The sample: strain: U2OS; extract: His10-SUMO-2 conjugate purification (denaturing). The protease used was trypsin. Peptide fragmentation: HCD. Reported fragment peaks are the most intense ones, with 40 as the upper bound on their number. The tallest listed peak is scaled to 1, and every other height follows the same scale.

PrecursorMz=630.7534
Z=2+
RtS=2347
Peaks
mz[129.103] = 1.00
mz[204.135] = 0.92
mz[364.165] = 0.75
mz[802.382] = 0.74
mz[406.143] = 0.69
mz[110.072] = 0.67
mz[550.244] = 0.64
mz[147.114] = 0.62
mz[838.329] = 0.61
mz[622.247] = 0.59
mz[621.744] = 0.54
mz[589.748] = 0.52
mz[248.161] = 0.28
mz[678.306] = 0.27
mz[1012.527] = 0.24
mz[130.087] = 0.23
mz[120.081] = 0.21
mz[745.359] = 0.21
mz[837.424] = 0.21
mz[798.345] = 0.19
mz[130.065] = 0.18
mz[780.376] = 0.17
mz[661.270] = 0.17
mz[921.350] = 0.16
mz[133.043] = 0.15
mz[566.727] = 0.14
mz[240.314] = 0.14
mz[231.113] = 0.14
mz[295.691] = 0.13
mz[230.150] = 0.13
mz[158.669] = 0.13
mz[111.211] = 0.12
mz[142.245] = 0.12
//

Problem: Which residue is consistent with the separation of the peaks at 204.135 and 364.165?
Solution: It works out to 160.030, which fits cysteine (C) with carbamidomethylation (residue mass 160.031).

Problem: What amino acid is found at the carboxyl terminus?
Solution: Residue: lysine (K).

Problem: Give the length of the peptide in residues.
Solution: It contains 9 residues.

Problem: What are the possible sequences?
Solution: QFM[Oxidation]C[Carbamidomethyl]QWC[Carbamidomethyl]GK (99%)

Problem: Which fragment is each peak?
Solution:
ion	m/z
y(1)-H2O	129.10
y(2)	204.14
y(3)	364.17
b(3)-NH3	406.14
y(4)	550.24
y(1)	147.11
y(6)	838.33
parent-NH3++	622.25
parent-H2O++	621.74
y(5)	678.31
y(1)-NH3	130.09
immonium F	120.08
y(5)-NH3	661.27
immonium C(cam)	133.04
y(8)++	566.73

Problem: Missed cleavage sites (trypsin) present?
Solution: The peptide contains none.

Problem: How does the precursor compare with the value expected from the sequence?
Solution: Calc. m/z 630.7516, error +2.9 ppm.